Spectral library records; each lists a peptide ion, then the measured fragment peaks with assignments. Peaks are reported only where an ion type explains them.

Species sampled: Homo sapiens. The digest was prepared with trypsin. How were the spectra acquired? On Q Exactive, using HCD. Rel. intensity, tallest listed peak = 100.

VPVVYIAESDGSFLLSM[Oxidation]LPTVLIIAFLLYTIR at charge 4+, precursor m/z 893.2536
Mz 120.08 Int 100 imm. F
Mz 552.32 Int 46 y(4)
Mz 665.40 Int 40 y(5)
Mz 925.55 Int 35 y(7)
Mz 996.59 Int 28 y(8)
Mz 778.48 Int 23 y(6)
Mz 175.12 Int 21 y(1)
Mz 1109.68 Int 19 y(9)
Mz 136.08 Int 17 imm. Y
Mz 288.20 Int 17 y(2)
Mz 389.25 Int 17 y(3)
Mz 296.20 Int 14 b(3)
Mz 348.16 Int 13 LSM[Oxidation] internal
Mz 871.50 Int 13 b(8)
Mz 1199.60 Int 13 b(12)-H2O
Mz 235.07 Int 12 SM[Oxidation] internal
Mz 227.18 Int 11 LL internal
Mz 671.42 Int 11 b(6)
Mz 197.13 Int 10 b(2)
Mz 199.18 Int 10 LL-CO internal
Mz 187.14 Int 9 TI-CO internal
Mz 411.26 Int 9 LPTV internal
Mz 459.26 Int 8 PVVY internal
Mz 558.33 Int 8 b(5)
Mz 742.45 Int 8 b(7)
Mz 233.17 Int 8 FL-CO internal
Mz 181.10 Int 8 PT-H2O internal
Mz 572.35 Int 7 PVVYI internal
Mz 280.17 Int 7 PTV-H2O internal
Mz 637.43 Int 6 PTVLII internal
Mz 1223.76 Int 6 y(10) iso1
Mz 298.18 Int 6 PTV internal
Mz 524.35 Int 6 PTVLI internal
Mz 215.14 Int 6 TI internal
Mz 643.38 Int 6 PVVYIA internal
Mz 261.16 Int 5 FL internal
Mz 169.13 Int 5 a(2)
Mz 171.11 Int 5 PT-CO internal
Mz 1222.76 Int 5 y(10)
Mz 1346.66 Int 5 b(13)-H2O
Mz 395.27 Int 5 b(4)
Mz 330.15 Int 5 LSM[Oxidation]-H2O internal
Mz 199.11 Int 4 PT internal
Mz 461.24 Int 4 LLSM[Oxidation] internal
Mz 1335.84 Int 4 y(11)
Mz 1364.67 Int 4 b(13)
Mz 201.12 Int 4 LS internal
Mz 217.06 Int 3 SM[Oxidation]-H2O internal
Mz 332.20 Int 3 IAF internal
Mz 185.13 Int 3 IA internal
Mz 271.18 Int 3 y(2)-NH3
Mz 535.29 Int 3 y(4)-NH3
Mz 173.13 Int 3 LS-CO internal
Mz 1073.56 Int 3 b(10)
Mz 213.16 Int 3 VL internal
ID confidence: 99%

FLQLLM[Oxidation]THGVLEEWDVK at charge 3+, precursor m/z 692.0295
Mz 120.08 Int 100 imm. F
Mz 233.17 Int 57 a(2)
Mz 159.09 Int 29 imm. W
Mz 246.18 Int 24 y(2)
Mz 147.11 Int 22 y(1)
Mz 110.07 Int 20 imm. H
Mz 129.10 Int 20 y(1)-H2O
Mz 101.07 Int 20 imm. Q
Mz 261.16 Int 14 b(2)
Mz 130.09 Int 14 y(1)-NH3
Mz 242.15 Int 10 LQ internal
Mz 102.06 Int 8 imm. E
Mz 389.22 Int 7 b(3)
Mz 899.45 Int 6 y(15)-NH3 2+ iso1
Mz 1074.55 Int 6 y(9)
Mz 199.18 Int 6 LL-CO internal
Mz 214.16 Int 5 LQ-CO internal
Mz 361.21 Int 5 y(3)
Mz 215.14 Int 4 LE-CO internal
Mz 898.96 Int 4 y(15)-NH3 2+
Mz 918.46 Int 4 y(7)
Mz 787.39 Int 4 y(13) 2+ iso1
Mz 227.18 Int 4 LL internal
Mz 547.29 Int 4 y(4)
Mz 355.23 Int 4 LQL internal
Mz 676.33 Int 4 y(5)
Mz 805.37 Int 4 y(6)
Mz 843.93 Int 3 y(14) 2+ iso1
Mz 730.35 Int 3 y(12) 2+
Mz 302.11 Int 3 WD internal
Mz 606.31 Int 3 y(10) 2+
Mz 243.13 Int 3 LE internal
Mz 843.44 Int 3 y(14) 2+
Mz 786.89 Int 3 y(13) 2+
Mz 698.35 Int 3 y(12)-CH4SO 2+
Mz 898.46 Int 3 y(15)-H2O 2+
Mz 225.12 Int 2 LE-H2O internal
Mz 228.17 Int 2 y(2)-H2O
Mz 1211.61 Int 2 y(10)
Mz 239.11 Int 2 TH internal
Mz 811.44 Int 2 y(14)-CH4SO 2+
ID confidence: 99%

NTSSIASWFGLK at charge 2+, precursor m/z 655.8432
Mz 120.08 Int 100 imm. F
Mz 147.11 Int 73 y(1)
Mz 129.10 Int 71 y(1)-H2O
Mz 216.10 Int 60 b(2)
Mz 188.10 Int 49 a(2)
Mz 130.09 Int 36 y(1)-NH3
Mz 808.44 Int 32 y(7)
Mz 317.22 Int 22 y(3)
Mz 737.40 Int 21 y(6)
Mz 464.29 Int 21 y(4)
Mz 199.07 Int 16 b(2)-NH3
Mz 1095.59 Int 15 y(10)
Mz 1008.56 Int 13 y(9)
Mz 260.20 Int 12 y(2)
Mz 921.52 Int 12 y(8)
Mz 159.09 Int 10 imm. W
Mz 198.09 Int 10 b(2)-H2O
ID confidence: 99%

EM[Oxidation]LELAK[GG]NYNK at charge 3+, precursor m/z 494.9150
Mz 129.10 Int 100 y(1)-H2O
Mz 259.08 Int 76 b(2)-H2O
Mz 136.08 Int 51 imm. Y
Mz 147.11 Int 47 y(1)
Mz 372.16 Int 39 b(3)-H2O
Mz 130.09 Int 38 y(1)-NH3
Mz 538.26 Int 33 y(4)
Mz 261.16 Int 31 y(2)
Mz 501.20 Int 25 b(4)-H2O
Mz 424.22 Int 22 y(3)
Mz 102.06 Int 22 a(1)
Mz 244.13 Int 20 y(2)-NH3
Mz 277.09 Int 16 b(2)
Mz 213.09 Int 14 b(2)-CH4SO
Mz 780.40 Int 13 y(5)
Mz 356.22 Int 11 LEL internal
Mz 521.24 Int 10 y(4)-NH3
Mz 390.17 Int 9 b(3)
Mz 851.44 Int 8 y(6)
Mz 382.19 Int 7 y(5)-NH3 2+
Mz 243.15 Int 7 y(2)-H2O
Mz 964.52 Int 6 y(7)
ID confidence: 99%